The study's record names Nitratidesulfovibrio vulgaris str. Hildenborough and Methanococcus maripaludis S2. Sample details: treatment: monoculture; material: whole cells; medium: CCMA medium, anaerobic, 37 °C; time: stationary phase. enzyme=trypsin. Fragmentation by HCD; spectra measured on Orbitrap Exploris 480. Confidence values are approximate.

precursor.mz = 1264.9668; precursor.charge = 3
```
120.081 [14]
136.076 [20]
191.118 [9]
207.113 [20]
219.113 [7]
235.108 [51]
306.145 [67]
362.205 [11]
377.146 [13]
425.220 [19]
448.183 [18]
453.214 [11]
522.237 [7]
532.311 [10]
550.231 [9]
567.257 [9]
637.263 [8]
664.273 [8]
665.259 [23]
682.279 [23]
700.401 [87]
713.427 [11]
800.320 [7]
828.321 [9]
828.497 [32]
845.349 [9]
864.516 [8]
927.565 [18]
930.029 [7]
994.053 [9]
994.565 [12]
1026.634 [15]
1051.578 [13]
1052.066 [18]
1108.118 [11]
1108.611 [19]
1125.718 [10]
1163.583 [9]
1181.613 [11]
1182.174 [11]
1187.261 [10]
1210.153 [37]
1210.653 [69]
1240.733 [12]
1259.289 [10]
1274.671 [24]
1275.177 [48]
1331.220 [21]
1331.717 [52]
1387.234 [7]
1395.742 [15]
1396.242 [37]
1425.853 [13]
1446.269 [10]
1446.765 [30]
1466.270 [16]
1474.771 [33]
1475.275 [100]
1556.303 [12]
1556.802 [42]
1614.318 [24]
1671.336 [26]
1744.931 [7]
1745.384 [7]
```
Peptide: YAAFNDYGTELEGFIDEMTSLGKDVVVKPAGLTGGK (99%)
Chemical formula: C170H262N40O56S
Precursor mass error: +4.8 ppm
Cleavages seen: 21 of 35
Protein match: Phosphoribosylamine--glycine ligase (purD, Q6M079)
Species: Methanococcus maripaludis
Neutral mass: 3791.879 Da
Order not shown by the fragments: Y1-A2, G13-F14, I15-D16, E17-L21, G22-K23, D24-V25, P29-A30, G31-L32, T33-K36
Fragment matches: y_29²⁺ iso1 = 1475.275; y_8 = 700.401; y_24²⁺ iso1 = 1210.653; b_3 = 306.145; y_26²⁺ iso1 = 1331.717; b_2 = 235.108; y_25²⁺ iso1 = 1275.177; y_30²⁺ iso1 = 1556.802; y_24²⁺ = 1210.153; y_27²⁺ iso1 = 1396.242; y_29²⁺ = 1474.771; y_9 = 828.497; y_28²⁺ iso1 = 1446.765; y_25²⁺ = 1274.671; b_6 = 682.279; b_6-NH3 = 665.259; y_26²⁺ = 1331.220; Y immonium = 136.076; a_2 = 207.113; a_4 = 425.220; y_22²⁺ iso1 = 1108.611; AFND internal = 448.183; y_10 = 927.565; y_29-NH3²⁺ = 1466.270; y_27²⁺ = 1395.742; y_11 = 1026.634; F immonium = 120.081; y_15 = 1425.853; FND internal = 377.146; y_30²⁺ = 1556.303; y_13 = 1240.733; b_4 = 453.214; y_22²⁺ = 1108.118; y_4 = 362.205; y_15²⁺ = 713.427; y_28²⁺ = 1446.269; y_6 = 532.311; precursor-NH3³⁺ = 1259.289; b_5 = 567.257; b_7-NH3 = 828.321; b_7 = 845.349; AF-CO internal = 191.118; y_20²⁺ = 994.053; b_5-NH3 = 550.231; b_6-H2O = 664.273; y_27-NH3²⁺ = 1387.234; AF internal = 219.113